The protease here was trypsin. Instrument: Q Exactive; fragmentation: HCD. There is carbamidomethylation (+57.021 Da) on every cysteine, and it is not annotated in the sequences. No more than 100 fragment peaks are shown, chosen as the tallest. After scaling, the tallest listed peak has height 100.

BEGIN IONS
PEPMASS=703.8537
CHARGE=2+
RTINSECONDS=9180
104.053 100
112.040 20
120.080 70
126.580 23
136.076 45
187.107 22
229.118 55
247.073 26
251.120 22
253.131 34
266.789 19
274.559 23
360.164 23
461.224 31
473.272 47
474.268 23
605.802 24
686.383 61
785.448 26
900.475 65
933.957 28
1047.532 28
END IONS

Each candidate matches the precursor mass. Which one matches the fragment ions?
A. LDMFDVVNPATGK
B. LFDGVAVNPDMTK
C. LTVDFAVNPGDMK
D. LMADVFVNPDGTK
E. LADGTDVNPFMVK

Answer A: LDMFDVVNPATGK.

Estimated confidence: confident
Identified fragments:
  104.053 Imm-M
  120.080 Imm-F
  900.475 y9
  686.383 y7
  229.118 b2
  473.272 y5
  1047.532 y10
  247.073 int. DM
  785.448 y8
  360.164 b3
  187.107 y2-NH3